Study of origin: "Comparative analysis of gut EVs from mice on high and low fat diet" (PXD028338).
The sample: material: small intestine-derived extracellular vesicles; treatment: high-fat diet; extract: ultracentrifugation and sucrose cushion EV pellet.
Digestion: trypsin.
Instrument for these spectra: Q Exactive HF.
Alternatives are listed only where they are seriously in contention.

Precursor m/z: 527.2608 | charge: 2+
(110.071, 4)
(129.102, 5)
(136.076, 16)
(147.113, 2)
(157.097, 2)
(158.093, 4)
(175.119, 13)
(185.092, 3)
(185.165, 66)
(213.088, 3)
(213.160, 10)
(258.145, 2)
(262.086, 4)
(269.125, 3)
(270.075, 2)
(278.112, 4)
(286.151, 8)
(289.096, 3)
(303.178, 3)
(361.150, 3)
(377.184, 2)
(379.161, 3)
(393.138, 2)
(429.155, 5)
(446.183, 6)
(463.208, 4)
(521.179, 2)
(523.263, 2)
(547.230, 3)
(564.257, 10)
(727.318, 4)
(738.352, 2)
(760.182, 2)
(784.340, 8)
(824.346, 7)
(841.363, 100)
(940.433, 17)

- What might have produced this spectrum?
    IVGGYTC[+57.0215]QR | near certain

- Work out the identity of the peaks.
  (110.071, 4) [none]
(129.102, 5) [int VG-CO]
(136.076, 16) [imm Y]
(147.113, 2) [none]
(157.097, 2) [int VG]
(158.093, 4) [y1-NH3]
(175.119, 13) [y1]
(185.092, 3) [none]
(185.165, 66) [a2]
(213.088, 3) [none]
(213.160, 10) [b2]
(258.145, 2) [none]
(262.086, 4) [int TC[+57.0215]]
(269.125, 3) [none]
(270.075, 2) [none]
(278.112, 4) [int GGY]
(286.151, 8) [y2-NH3]
(289.096, 3) [int C[+57.0215]Q]
(303.178, 3) [y2]
(361.150, 3) [none]
(377.184, 2) [int VGGY]
(379.161, 3) [int GGYT]
(393.138, 2) [none]
(429.155, 5) [none]
(446.183, 6) [y3-NH3]
(463.208, 4) [y3]
(521.179, 2) [none]
(523.263, 2) [none]
(547.230, 3) [y4-NH3]
(564.257, 10) [y4]
(727.318, 4) [y5]
(738.352, 2) [none]
(760.182, 2) [none]
(784.340, 8) [y6]
(824.346, 7) [none]
(841.363, 100) [y7]
(940.433, 17) [y8]

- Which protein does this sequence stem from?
  trypsin (Prss3b, Q9CPN9), residues 25 to 33.

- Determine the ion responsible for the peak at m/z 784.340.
  The ion y6 accounts for m/z 784.340: the last 6 residues (GYTCQR), charge 1+.

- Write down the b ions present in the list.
  b2.